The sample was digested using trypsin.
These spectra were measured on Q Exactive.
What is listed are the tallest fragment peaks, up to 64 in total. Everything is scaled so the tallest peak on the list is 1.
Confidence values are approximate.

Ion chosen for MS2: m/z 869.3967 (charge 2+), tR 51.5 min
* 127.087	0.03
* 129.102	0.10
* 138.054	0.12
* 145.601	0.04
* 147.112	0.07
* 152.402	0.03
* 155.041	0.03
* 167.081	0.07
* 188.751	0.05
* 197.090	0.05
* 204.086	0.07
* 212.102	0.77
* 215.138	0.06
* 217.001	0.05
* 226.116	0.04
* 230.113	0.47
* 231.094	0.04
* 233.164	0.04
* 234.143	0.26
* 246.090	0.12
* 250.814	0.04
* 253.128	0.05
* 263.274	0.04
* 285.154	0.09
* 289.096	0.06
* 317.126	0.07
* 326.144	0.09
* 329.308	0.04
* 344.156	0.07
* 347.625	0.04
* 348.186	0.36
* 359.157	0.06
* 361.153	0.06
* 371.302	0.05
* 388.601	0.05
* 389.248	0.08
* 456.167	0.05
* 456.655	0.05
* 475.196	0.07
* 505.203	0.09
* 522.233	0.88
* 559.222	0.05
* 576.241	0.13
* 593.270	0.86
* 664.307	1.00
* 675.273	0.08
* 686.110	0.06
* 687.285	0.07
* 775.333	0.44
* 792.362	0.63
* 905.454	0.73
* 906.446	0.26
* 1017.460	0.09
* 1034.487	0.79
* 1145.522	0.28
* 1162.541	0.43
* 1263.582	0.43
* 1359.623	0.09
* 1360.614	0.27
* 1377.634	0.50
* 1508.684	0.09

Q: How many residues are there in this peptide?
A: The peptide has 16 residues.

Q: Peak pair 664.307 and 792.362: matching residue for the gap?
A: Difference 128.055, in line with glutamine (Q) (residue mass 128.059).

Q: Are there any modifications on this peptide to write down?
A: Yes. On the peptide: propionamide on C13.

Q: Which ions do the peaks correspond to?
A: 147.112 y1, 234.143 y2, 348.186 y3, 522.233 y4, 593.270 y5, 664.307 y6, 792.362 y7, 905.454 y8, 1034.487 y9, 1162.541 y10, 1263.582 y11, 1377.634 y12, 1508.684 y13, 230.113 b3, 361.153 b4, 475.196 b5, 576.241 b6, 1145.522 b11, 129.102 y1-H2O, 505.203 y4-NH3, 775.333 y7-NH3, 1017.460 y9-NH3, 1359.623 y12-H2O, 1360.614 y12-NH3, 212.102 b3-H2O, 559.222 b6-NH3, 246.090 internal MN, 289.096 internal C[Propionamide]N, 317.126 internal AMN, 326.144 internal NTQ-H2O, 344.156 internal NTQ, 359.157 internal TQE

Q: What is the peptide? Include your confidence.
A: ASAMNTQELQAAC[Propionamide]NSK
Confidence in the match: probable

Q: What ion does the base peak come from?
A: Peak at m/z 664.307, assigned y6: the last 6 residues (AACNSK), charge 1+.

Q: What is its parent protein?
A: TNFSF10 (MEDL_10422, A0A8S3QM36), residues 134 to 149.

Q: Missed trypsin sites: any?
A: Missed sites: 0.

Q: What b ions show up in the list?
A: b3, b4, b5, b6 and b11.